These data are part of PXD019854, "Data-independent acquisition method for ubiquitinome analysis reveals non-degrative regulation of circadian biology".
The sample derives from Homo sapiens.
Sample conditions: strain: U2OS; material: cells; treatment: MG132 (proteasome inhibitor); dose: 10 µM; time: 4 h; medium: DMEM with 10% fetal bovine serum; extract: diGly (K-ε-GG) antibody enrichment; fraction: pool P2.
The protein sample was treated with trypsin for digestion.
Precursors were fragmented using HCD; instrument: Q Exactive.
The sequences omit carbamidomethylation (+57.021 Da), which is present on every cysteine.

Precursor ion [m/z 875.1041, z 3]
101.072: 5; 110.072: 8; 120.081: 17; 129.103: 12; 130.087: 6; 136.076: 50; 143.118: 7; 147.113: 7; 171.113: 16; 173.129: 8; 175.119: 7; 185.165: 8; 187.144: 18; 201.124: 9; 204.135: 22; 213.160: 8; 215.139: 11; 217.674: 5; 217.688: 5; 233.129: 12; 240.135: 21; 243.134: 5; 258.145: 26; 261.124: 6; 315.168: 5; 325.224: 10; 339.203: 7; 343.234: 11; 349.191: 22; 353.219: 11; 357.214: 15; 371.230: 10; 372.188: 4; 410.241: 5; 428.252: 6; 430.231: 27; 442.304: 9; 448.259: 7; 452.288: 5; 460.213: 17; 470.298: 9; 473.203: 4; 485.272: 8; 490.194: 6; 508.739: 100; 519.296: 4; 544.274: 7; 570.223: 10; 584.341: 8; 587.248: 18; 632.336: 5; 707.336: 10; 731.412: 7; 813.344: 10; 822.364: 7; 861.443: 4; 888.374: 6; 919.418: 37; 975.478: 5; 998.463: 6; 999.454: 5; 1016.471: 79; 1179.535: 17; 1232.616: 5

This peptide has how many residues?
The peptide has 22 residues.

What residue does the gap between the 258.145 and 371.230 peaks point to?
The spacing comes out at 113.085. That corresponds to leucine or isoleucine (L/I), residue mass 113.084.

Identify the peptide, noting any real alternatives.
LGSLVDEFK[+114.0429]ELVYPPDYNPEGK
P(correct): 99%

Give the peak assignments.
y9(2+) 508.739
y9 1016.471
imm Y 136.076
y8 919.418
y4 430.231
b3 258.145
y2 204.135
b3-H2O 240.135
int PPDYN 587.248
y8(2+) 460.213
imm F 120.081
y10 1179.535
b2 171.113
int GSLV 357.214
y1-H2O 129.103
int YP-CO 233.129
a4 343.234
b4-H2O 353.219
int EL-CO 215.139
b4 371.230
y6 707.336
int SL 201.124
b5 470.298
a5 442.304
int LV-CO 185.165
int SL-CO 173.129
int LV 213.160
int K[+114.0429]EL 485.272
int K[+114.0429]ELV 584.341
y5 544.274
y1 147.113
a2 143.118
y7 822.364
int YP 261.124
y1-NH3 130.087
int PDYN 490.194
y9-H2O 998.463
b10 1232.616
int EL 243.134
y3-H2O 315.168
b5-H2O 452.288
y9-NH3 999.454
int K[+114.0429]E 372.188
b8 861.443
int YPPD 473.203

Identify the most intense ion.
The identity of the m/z 508.739 peak is y9(2+): the last 9 residues (PPDYNPEGK), charge 2+.

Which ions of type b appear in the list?
b2, b3, b4, b5, b8 and b10.